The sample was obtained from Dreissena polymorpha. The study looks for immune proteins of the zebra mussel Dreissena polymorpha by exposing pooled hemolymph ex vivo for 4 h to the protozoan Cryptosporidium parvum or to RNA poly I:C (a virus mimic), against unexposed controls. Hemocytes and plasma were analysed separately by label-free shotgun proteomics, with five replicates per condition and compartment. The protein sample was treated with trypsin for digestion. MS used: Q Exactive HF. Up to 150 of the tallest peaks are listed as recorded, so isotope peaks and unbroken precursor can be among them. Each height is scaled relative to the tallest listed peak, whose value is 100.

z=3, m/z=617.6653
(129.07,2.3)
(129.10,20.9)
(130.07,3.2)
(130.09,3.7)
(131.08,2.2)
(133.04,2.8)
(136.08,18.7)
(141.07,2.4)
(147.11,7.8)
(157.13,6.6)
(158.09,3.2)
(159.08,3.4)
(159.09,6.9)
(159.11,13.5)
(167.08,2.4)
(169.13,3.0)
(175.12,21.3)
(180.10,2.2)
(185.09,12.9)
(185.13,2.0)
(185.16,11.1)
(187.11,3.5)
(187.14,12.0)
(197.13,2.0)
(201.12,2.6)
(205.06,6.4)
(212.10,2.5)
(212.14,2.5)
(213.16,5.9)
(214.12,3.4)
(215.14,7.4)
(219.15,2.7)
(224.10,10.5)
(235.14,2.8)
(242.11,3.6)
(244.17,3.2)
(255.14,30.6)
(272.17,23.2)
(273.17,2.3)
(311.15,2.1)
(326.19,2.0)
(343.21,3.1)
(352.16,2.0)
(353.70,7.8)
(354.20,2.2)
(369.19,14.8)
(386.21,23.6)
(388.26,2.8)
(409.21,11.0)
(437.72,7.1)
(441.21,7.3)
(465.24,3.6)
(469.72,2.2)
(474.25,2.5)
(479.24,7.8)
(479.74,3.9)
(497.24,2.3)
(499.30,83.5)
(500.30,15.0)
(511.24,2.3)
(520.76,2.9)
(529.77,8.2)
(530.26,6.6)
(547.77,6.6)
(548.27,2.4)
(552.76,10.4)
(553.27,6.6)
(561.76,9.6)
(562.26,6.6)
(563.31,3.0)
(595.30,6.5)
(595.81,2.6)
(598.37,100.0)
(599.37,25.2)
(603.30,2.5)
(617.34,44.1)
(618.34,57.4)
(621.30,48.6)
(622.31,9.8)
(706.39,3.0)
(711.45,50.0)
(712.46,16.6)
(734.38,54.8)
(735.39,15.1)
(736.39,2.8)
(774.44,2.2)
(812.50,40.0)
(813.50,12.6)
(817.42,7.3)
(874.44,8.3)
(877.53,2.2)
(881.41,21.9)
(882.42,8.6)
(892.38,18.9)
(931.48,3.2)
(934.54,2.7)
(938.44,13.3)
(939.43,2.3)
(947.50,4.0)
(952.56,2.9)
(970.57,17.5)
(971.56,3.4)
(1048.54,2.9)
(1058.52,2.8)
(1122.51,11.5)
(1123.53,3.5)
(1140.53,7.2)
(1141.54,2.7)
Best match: SVRYDLM[Oxidation]GTTLVINPR
How sure: 99%
Formula: C80H135N23O25S
Bonds covered: 13 of 15
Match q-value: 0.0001
Organism: Dreissena polymorpha
Observed mass: 1849.974 Da
Residues whose order the peaks leave open: S1-V2, Y4-D5
What each peak is: 175.12 -> y_1 | 272.17 -> y_2 | 386.21 -> y_3 | 499.30 -> y_4 | 598.37 -> y_5 | 711.45 -> y_6 | 812.50 -> y_7 | 970.57 -> y_9 | 187.11 -> b_2 | 343.21 -> b_3 | 621.30 -> b_5 | 311.15 -> b_5++ | 734.38 -> b_6 | 881.41 -> b_7 | 441.21 -> b_7++ | 938.44 -> b_8 | 469.72 -> b_8++ | 1140.53 -> b_10 | 158.09 -> y_1-NH3 | 255.14 -> y_2-NH3 | 369.19 -> y_3-NH3 | 952.56 -> y_9-H2O | 326.19 -> b_3-NH3 | 817.42 -> b_7-CH4SO | 874.44 -> b_8-CH4SO | 511.24 -> b_9-H2O++ | 561.76 -> b_10-H2O++ | 159.11 -> a_2 | 706.39 -> a_6 | 131.08 -> int. GT-CO | 141.07 -> int. GT-H2O | 159.08 -> int. GT | 185.16 -> int. LV-CO | 187.14 -> int. TL-CO | 197.13 -> int. TL-H2O | 205.06 -> int. M[Oxidation]G | 212.10 -> int. NP | 213.16 -> int. LV | 215.14 -> int. TL | 136.08 -> imm. Y | 273.17 -> y_2 iso1 | 500.30 -> y_4 iso1 | 562.26 -> b_10-H2O++ iso1 | 599.37 -> y_5 iso1 | 622.31 -> b_5 iso1 | 712.46 -> y_6 iso1 | 735.39 -> b_6 iso1 | 736.39 -> b_6 iso2 | 813.50 -> y_7 iso1 | 882.42 -> b_7 iso1 | 939.43 -> b_8 iso1 | 971.56 -> y_9 iso1 | 1141.54 -> b_10 iso1